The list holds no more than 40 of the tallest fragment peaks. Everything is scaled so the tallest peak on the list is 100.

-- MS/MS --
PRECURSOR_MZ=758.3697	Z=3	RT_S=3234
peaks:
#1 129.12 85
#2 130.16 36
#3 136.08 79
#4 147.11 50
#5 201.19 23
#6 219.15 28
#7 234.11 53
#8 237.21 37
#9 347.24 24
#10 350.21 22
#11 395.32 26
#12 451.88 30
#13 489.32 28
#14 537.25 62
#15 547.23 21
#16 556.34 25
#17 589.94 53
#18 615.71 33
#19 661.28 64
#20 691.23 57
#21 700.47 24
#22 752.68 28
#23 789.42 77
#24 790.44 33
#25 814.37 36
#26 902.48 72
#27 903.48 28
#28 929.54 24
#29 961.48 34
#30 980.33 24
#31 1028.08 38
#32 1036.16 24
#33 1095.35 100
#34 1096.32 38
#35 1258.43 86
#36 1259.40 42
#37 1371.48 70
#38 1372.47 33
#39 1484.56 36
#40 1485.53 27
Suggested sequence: SDYEDRVDDYIIKNAEISK
Posterior probability: 99%
PTMs: none; Theoretical neutral mass: 2272.0859 Da; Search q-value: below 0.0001; Stretches of unproven order: S1-D2, Y3-D8, A15-E16
Fragment assignments:
1095.35	b9
1258.43	b10
129.12	y1-H2O
136.08	immonium Y
789.42	y7
902.48	y8
1371.48	b11
661.28	y6
691.23	y17^3
589.94	y10^2
234.11	y2
147.11	y1
1259.40	b10 isotope
1096.32	b9 isotope
1484.56	b12
1372.47	b11 isotope
790.44	y7 isotope
451.88	y8^2
903.48	y8 isotope
752.68	parent-H2O^3
1485.53	b12 isotope
395.32	y7^2
347.24	y3
1036.16	y17^2
980.33	b8
547.23	y5

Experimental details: Cleaved with trypsin. Spectra were recorded on Orbitrap Fusion using HCD fragmentation. Fragments were measured at unit resolution, so match them within 0.5 m/z.